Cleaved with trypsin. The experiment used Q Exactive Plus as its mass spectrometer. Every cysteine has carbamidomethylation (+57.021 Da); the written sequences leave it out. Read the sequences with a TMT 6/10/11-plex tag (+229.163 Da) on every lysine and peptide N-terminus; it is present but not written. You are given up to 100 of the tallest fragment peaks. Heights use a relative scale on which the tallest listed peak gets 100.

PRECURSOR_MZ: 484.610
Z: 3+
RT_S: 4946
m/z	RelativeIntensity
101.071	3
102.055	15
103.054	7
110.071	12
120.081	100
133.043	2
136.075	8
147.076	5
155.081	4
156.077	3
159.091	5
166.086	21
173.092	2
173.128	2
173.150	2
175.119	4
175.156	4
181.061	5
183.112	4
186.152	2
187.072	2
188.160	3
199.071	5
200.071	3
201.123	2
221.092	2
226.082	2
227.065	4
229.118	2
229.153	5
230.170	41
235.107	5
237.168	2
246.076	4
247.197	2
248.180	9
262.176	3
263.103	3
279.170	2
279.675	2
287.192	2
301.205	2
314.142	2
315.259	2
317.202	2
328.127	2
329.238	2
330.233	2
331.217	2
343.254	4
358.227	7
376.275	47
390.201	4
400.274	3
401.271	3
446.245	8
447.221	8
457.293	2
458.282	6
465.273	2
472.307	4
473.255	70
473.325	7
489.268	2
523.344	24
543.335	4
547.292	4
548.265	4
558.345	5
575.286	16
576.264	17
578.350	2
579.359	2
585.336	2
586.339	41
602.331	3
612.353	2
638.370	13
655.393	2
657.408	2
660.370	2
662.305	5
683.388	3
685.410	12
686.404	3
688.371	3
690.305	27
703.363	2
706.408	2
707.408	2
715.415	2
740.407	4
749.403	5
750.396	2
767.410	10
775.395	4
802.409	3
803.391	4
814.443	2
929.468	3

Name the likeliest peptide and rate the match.
QDLVEDFK
Probability correct: 0.99
Also possible: -

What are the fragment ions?
y1 (376.275), y2 (523.344), y2++ (262.176), y3 (638.370), y4 (767.410), b1 (358.227), b2 (473.255), b3 (586.339), b4 (685.410), b5 (814.443), b6 (929.468), y4-H2O (749.403), a1 (330.233), a3 (558.345), a4 (657.408), internal DL-CO (201.123), internal DL (229.118), internal DF-CO (235.107), internal DF (263.103), immonium Q (101.071), immonium E (102.055), immonium F (120.081), whole tag (230.170)